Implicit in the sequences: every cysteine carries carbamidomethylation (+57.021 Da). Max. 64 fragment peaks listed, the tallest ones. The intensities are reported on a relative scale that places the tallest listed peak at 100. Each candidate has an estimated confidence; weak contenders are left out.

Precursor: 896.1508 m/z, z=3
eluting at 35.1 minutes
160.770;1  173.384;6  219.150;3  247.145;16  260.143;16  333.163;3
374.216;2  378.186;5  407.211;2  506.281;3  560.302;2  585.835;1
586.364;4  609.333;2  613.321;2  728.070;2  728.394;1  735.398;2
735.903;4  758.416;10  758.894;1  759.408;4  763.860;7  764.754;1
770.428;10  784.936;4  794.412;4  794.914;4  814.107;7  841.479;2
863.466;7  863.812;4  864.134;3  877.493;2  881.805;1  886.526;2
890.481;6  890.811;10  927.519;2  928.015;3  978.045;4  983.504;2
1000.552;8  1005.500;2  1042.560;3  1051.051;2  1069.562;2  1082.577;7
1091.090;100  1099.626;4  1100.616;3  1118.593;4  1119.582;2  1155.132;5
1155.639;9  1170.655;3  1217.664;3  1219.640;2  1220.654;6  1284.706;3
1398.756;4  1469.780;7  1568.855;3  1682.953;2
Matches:
1) VFMKPETTALVANNAVNKGDVLGAAR | near certain, 99%
PTMs: none; Monoisotopic mass: 2685.4272 Da; Error: +1.2 ppm; Share of listed intensity explained: 81%; Bonds covered: 18 of 25; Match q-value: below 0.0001; Protein's organism: Ferrimicrobium acidiphilum; Order taken from the database: V1-F2, T8-A9, G19-D20, V21-L22, G23-R26
Annotated peaks: a2 = 219.150, b2 = 247.145, int. MK = 260.143, y4 = 374.216, b3 = 378.186, int. FMK = 407.211, b4 = 506.281, y12++ = 585.835, y6 = 586.364, b11++ = 609.333, int. PETTAL = 613.321, y15++ = 735.398, y8 = 758.416, b14++ = 758.894, y23+++ = 770.428, y16++ = 784.936, b15++ = 794.412, b15++ isotope = 794.914, y24+++ = 814.107, y17++ = 841.479, y9 = 886.526, prec-NH3+++ = 890.481, prec-NH3+++ isotope = 890.811, y19++ = 927.519, y19++ isotope = 928.015, y20++ = 978.045, y10 = 1000.552, b9 = 1005.500, y21++ = 1042.560, b20++ = 1051.051, y22++ = 1091.090, y11 = 1099.626, b10 = 1118.593, y23++ = 1155.132, y23++ isotope = 1155.639, y12 = 1170.655, b11 = 1217.664, y24++ = 1220.654, y13 = 1284.706, y14 = 1398.756, y15 = 1469.780, y16 = 1568.855

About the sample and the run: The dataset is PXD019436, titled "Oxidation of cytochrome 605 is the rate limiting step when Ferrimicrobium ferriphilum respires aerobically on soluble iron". This one is from Ferrimicrobium acidiphilum DSM 19497. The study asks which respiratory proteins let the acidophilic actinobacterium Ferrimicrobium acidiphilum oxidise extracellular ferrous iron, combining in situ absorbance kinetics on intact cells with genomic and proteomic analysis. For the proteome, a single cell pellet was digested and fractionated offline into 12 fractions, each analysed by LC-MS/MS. Sample conditions: strain: DSM 19497; material: cells. Enzyme: trypsin. The instrument was Orbitrap Fusion, and the fragmentation method was HCD.